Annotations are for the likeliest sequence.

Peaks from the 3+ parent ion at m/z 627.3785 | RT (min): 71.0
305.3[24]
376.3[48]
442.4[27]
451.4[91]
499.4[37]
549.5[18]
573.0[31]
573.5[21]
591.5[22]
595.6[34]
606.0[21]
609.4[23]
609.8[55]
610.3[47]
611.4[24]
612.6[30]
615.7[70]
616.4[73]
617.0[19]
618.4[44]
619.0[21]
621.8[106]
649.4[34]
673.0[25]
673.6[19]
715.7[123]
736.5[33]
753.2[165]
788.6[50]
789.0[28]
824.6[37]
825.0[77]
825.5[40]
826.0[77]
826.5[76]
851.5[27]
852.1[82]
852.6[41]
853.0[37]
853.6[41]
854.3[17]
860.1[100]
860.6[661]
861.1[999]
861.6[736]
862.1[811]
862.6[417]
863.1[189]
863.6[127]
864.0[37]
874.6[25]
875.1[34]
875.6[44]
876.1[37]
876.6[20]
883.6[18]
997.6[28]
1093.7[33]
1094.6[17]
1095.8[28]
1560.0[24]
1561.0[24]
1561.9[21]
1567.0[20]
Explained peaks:
ion	m/z
y(1)	451.4
y(4)^2+	573.0
y(5)^2+	616.4
y(6)^2+	673.0
y(7)^2+	753.2
b(1)	376.3
b(3)	649.4
b(4)	736.5
b(7)^2+	715.7
precursor-18^3+	621.8
Putative IDs:
1) [TMTpro]-AC[Carbamidomethyl]ISFNK[TMTpro]K[TMTpro] - good, 90%
Modified residues: a TMTpro tag on the N-terminus, carbamidomethylation on C2, a TMTpro tag on K7 and a TMTpro tag on K8 | Chemical formula: C66[13C]21H145N15[15N]6O21S | Calculated mass: 1879.1171 Da | Precursor mass error: -1.8 ppm | Source protein: RNA polymerase-associated protein CTR9 homolog (CTR9, Q6PD62) | Position in protein: 170-177 | Protein's organism: Homo sapiens | Neutral mass: 1879.114 Da

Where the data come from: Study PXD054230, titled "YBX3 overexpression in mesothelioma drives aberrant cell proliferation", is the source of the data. Sampled organism(s): Homo sapiens. Sample details: material: cultured cells; extract: OOPS interface (RNA-bound proteins); mixed conditions: mesothelioma patient-derived cell lines 7T, 8T, 13T and healthy primary control cells. The enzyme used for digestion was trypsin. Measured on Orbitrap Fusion Lumos (CID). Fragment masses are of low resolution, good to about 0.5 m/z.